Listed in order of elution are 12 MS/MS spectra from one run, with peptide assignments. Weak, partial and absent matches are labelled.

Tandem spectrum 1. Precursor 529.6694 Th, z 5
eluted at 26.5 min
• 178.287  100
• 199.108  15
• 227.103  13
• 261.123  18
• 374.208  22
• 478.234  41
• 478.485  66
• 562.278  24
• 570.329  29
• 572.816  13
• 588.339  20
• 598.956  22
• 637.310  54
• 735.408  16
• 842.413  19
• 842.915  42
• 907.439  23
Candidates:
  LPYITFPEGSEEHTYLHAQRQK, probability 0.60
Peak annotations:
- 374.21: b3
- 570.33: b5-H2O
- 572.82: y9²⁺
- 588.34: b5
- 637.31: y16³⁺
- 735.41: b6
- 842.41: y14²⁺

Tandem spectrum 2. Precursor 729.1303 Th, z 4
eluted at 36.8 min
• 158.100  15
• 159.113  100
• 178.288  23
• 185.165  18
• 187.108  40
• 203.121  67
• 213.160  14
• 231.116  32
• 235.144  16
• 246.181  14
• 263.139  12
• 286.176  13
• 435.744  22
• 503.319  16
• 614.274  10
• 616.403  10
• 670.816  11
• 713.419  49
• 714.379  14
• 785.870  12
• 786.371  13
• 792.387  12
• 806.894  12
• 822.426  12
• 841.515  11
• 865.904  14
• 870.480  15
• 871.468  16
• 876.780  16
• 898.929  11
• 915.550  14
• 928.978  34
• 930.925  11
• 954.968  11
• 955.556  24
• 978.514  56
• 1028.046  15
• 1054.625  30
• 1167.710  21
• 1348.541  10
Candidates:
  SVVYIC[+57.0215]EHNTNGAMGIIVNKPLENLK, probability 0.90
Modified residues: carbamidomethylation on C6 | Molecular formula: C127H209N35O39S2 | Theoretical neutral mass: 2912.4888 Da | Precursor mass error: +1.1 ppm | Bond coverage: 8 of 25 | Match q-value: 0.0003 | Order not fixed by the main ion series: S1-V2, I5-I16, P21-K26
Peak annotations:
- 159.11: a2
- 187.11: b2
- 286.18: b3
- 713.42: y6
- 822.43: y22³⁺
- 841.52: y7
- 876.78: y23³⁺
- 955.56: y8
- 1054.63: y9
- 1167.71: y10

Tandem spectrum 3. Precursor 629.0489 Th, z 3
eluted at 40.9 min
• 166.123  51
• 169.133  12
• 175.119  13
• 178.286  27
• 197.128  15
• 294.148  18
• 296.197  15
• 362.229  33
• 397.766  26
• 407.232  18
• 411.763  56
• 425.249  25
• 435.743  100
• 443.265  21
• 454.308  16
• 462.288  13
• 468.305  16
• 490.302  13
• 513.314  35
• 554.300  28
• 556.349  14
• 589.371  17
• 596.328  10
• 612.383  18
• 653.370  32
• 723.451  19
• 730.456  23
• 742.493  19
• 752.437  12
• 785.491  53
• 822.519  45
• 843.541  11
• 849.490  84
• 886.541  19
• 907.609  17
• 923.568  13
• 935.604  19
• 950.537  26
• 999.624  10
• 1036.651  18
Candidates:
  ELIAQGPQIVLVKHLAR, probability 0.55
Peak annotations:
- 175.12: y1
- 362.23: y6²⁺
- 468.31: y8²⁺
- 723.45: y6
- 935.60: y8
- 950.54: b9

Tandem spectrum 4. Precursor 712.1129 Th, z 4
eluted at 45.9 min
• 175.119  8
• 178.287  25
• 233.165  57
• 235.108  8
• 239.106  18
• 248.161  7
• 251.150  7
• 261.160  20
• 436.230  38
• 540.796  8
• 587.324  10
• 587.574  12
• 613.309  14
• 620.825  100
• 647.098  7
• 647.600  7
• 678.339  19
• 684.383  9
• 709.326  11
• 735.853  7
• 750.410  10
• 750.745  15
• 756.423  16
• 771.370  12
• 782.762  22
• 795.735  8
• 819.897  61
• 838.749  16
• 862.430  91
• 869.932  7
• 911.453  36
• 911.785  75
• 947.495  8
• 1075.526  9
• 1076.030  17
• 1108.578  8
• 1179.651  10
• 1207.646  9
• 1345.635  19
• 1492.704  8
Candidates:
  LFAEQVRTYVPADDYRVLGTDGFGR, probability 0.99
Modified residues: none | Molecular formula: C128H193N35O39 | Theoretical neutral mass: 2844.4195 Da | Precursor mass error: +1.1 ppm | Bond coverage: 13 of 24 | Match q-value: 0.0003 | Order not fixed by the main ion series: Q5-Y9, Y15-L18, G19-D21, G22-G24
Peak annotations:
- 175.12: y1
- 233.17: a2
- 261.16: b2
- 436.23: y4
- 620.83: y11²⁺
- 678.34: y12²⁺
- 709.33: y7
- 735.85: y13²⁺
- 771.37: y14²⁺
- 795.74: y21³⁺
- 819.90: y15²⁺
- 838.75: y22³⁺
- 862.43: y23³⁺
- 911.45: y24³⁺
- 911.79: y24³⁺ M+1
- 1108.58: b9
- 1179.65: a10
- 1207.65: b10

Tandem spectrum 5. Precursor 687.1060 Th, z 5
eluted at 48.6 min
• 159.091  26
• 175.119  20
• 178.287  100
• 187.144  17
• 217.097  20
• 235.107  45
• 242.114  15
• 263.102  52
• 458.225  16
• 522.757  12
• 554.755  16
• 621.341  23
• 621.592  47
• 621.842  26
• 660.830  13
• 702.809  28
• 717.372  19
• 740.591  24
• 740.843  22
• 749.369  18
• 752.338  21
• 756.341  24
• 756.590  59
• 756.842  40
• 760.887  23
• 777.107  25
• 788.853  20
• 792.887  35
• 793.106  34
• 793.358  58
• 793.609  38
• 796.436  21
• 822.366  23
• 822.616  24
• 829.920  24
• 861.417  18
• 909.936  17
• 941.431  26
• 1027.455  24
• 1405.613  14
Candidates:
  FDFPDRDDENWLC[+57.0215]HSLYLPESESM[+15.9949]TRR, probability 0.90
Modified residues: carbamidomethylation on C13 and oxidation on M24 | Molecular formula: C148H215N41O50S2 | Theoretical neutral mass: 3430.4983 Da | Precursor mass error: -1.4 ppm | Bond coverage: 7 of 26 | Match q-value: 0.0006 | Order not fixed by the main ion series: F1-D2, F3-L12, L16-L18, P19-R26
Peak annotations:
- 159.09: W immonium
- 175.12: y1
- 235.11: a2
- 263.10: b2
- 522.76: y9-CH4SO²⁺
- 554.76: y9²⁺
- 717.37: y12-CH4SO²⁺
- 749.37: y12²⁺
- 760.89: y13-CH4SO²⁺
- 792.89: y13²⁺
- 861.42: y14²⁺
- 941.43: y15²⁺

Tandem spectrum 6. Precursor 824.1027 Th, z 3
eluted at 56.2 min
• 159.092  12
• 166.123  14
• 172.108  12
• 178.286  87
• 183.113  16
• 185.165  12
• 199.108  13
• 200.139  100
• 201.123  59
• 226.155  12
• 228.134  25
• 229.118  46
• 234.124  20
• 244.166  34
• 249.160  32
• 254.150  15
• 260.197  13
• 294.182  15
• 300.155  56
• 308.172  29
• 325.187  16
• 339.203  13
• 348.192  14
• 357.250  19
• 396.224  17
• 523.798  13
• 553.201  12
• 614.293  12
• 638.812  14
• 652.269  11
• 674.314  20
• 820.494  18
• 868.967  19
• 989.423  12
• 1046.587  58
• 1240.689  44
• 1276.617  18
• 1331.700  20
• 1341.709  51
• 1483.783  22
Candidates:
  DLALAYSPGVAAPC[+57.0215]LEIEKDPLK, probability 0.90
Modified residues: carbamidomethylation on C14 | Molecular formula: C111H180N26O35S | Theoretical neutral mass: 2469.2825 Da | Precursor mass error: +1.5 ppm | Bond coverage: 7 of 22 | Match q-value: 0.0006 | Order not fixed by the main ion series: D1-L2, L4-S7, P8-V10, P13-D20, L22-K23
Peak annotations:
- 201.12: a2
- 228.13: internal-GVA
- 229.12: b2
- 254.15: internal-PGV
- 260.20: y2
- 300.16: b3
- 325.19: internal-PGVA
- 339.20: internal-VAAP
- 348.19: internal-LAY
- 357.25: y3
- 396.22: internal-PGVAA
- 868.97: y16²⁺
- 1341.71: y11
- 1483.78: y13

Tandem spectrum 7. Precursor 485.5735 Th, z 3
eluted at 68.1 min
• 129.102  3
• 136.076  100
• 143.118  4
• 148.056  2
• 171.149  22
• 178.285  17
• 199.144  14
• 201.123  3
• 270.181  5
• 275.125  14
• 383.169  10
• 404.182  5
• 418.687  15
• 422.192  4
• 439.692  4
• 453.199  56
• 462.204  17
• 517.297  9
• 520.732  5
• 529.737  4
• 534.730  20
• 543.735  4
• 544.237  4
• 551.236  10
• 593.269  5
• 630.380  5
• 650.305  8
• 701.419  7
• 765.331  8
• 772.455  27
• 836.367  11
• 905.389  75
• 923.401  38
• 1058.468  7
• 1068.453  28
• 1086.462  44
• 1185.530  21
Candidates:
  LGVVAMGYGDGYPR, probability 0.60
Peak annotations:
- 136.08: Y immonium
- 143.12: a2
- 270.18: b3
- 534.73: y10-H2O²⁺
- 543.74: y10²⁺
- 544.24: y10²⁺ M+1
- 593.27: y11²⁺
- 1068.45: y10-H2O
- 1086.46: y10
- 1185.53: y11

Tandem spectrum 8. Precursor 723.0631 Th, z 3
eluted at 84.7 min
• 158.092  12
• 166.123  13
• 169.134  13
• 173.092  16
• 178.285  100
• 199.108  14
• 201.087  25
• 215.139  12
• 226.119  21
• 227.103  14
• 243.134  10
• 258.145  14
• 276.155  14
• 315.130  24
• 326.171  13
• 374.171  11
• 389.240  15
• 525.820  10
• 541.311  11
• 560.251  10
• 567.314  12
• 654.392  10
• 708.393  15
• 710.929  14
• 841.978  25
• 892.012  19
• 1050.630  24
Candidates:
  AENAVDFSGLIHQAIVILEK, probability 0.90
Modified residues: none | Molecular formula: C98H159N25O30 | Theoretical neutral mass: 2166.1685 Da | Precursor mass error: -0.5 ppm | Bond coverage: 7 of 19 | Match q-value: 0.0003 | Order not fixed by the main ion series: A1-E2, A4-V5, D6-F7, S8-I11, H12-I17, E19-K20
Peak annotations:
- 173.09: a2
- 201.09: b2
- 258.15: y2-H2O
- 276.16: y2
- 315.13: b3
- 389.24: y3
- 525.82: y9²⁺
- 710.93: y13²⁺
- 841.98: y15²⁺
- 1050.63: y9

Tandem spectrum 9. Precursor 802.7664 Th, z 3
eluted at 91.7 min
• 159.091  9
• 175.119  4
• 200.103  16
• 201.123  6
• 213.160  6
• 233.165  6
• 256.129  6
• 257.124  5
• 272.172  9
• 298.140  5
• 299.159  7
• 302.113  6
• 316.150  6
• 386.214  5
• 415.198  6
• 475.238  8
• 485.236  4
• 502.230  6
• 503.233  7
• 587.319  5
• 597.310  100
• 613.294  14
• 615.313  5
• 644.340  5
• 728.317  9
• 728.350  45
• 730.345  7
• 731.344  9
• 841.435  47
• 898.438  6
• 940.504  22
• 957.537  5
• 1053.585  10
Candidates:
  GAALTTFISLAGSYLVLMPNNPR, probability 0.90
Modified residues: none | Molecular formula: C109H176N28O31S | Theoretical neutral mass: 2405.2777 Da | Precursor mass error: -0.1 ppm | Bond coverage: 9 of 22 | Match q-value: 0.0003 | Order not fixed by the main ion series: G1-A3, L4-Y14, P19-N20
Peak annotations:
- 175.12: y1
- 200.10: b3
- 201.12: internal-IS
- 213.16: internal-LV
- 272.17: y2
- 299.16: y5²⁺
- 386.21: y3
- 597.31: y5
- 644.34: b7-H2O
- 728.35: y6
- 841.44: y7
- 940.50: y8
- 957.54: b10-H2O
- 1053.59: y9

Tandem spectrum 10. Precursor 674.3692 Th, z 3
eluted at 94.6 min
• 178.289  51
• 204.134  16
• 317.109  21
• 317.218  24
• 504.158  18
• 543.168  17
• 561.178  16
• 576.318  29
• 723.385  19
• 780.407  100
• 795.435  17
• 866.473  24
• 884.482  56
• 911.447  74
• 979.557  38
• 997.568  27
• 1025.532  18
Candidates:
  AGVGGTLGSLALIMGFGAMLGK, probability 0.90
Modified residues: none | Molecular formula: C90H153N23O25S2 | Theoretical neutral mass: 2020.0849 Da | Precursor mass error: +0.4 ppm | Bond coverage: 8 of 21 | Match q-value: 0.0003 | Order not fixed by the main ion series: A1-A11, G17-M19, G21-K22
Peak annotations:
- 204.13: y2
- 317.22: y3
- 576.32: y6
- 723.39: y7
- 780.41: y8
- 795.44: b10-H2O
- 866.47: b11-H2O
- 884.48: b11
- 911.45: y9
- 979.56: b12-H2O
- 997.57: b12

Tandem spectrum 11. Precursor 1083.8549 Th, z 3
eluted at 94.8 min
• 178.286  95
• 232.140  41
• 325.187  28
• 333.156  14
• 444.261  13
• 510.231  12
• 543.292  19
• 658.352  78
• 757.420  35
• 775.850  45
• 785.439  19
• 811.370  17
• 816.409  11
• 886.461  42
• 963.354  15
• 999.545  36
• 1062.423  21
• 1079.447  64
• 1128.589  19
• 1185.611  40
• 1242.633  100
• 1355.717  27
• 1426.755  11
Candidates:
  EGNNLYC[+57.0215]EVPINFAMAALGGEIEVPTLDGR, probability 0.90
Modified residues: carbamidomethylation on C7 | Molecular formula: C141H221N37O47S2 | Theoretical neutral mass: 3248.5482 Da | Precursor mass error: -1.6 ppm | Bond coverage: 11 of 29 | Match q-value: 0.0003 | Order not fixed by the main ion series: E1-V9, P10-A16, P25-D28, G29-R30
Peak annotations:
- 232.14: y2
- 325.19: internal-PIN
- 333.16: internal-NFA
- 510.23: b5-H2O
- 543.29: y5-H2O
- 658.35: y6
- 757.42: y7
- 886.46: y8
- 963.35: b8-NH3
- 999.55: y9
- 1062.42: b9-NH3
- 1079.45: b9
- 1128.59: y10
- 1185.61: y11
- 1242.63: y12
- 1355.72: y13
- 1426.76: y14

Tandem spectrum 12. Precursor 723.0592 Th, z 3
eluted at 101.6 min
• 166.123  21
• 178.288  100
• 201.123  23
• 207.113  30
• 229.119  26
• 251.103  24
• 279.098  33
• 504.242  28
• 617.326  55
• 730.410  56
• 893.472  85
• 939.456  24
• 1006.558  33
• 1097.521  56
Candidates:
  SGTDIAFLSGVLLYLLNNEK, probability 0.90
Modified residues: none | Molecular formula: C99H159N23O31 | Theoretical neutral mass: 2166.1572 Da | Precursor mass error: -0.7 ppm | Bond coverage: 5 of 19 | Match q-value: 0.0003 | Order not fixed by the main ion series: S1-L12, N17-K20
Peak annotations:
- 201.12: internal-LS
- 229.12: internal-DI
- 504.24: y4
- 617.33: y5
- 730.41: y6
- 893.47: y7
- 1006.56: y8

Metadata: Sample source (organism): Escherichia coli. Experimental condition: run type: fraction series; strain: K12; material: affinity pull-down eluate from cell lysate; genotype: SPA-tagged yacL; treatment: anti-FLAG pull-down, bait YacL; extract: sulfo-SDA crosslinked tryptic peptides, peptide size exclusion fraction; fraction: SEC fraction 07. Proteolytic enzyme: trypsin. Which instrument? Orbitrap Fusion Lumos.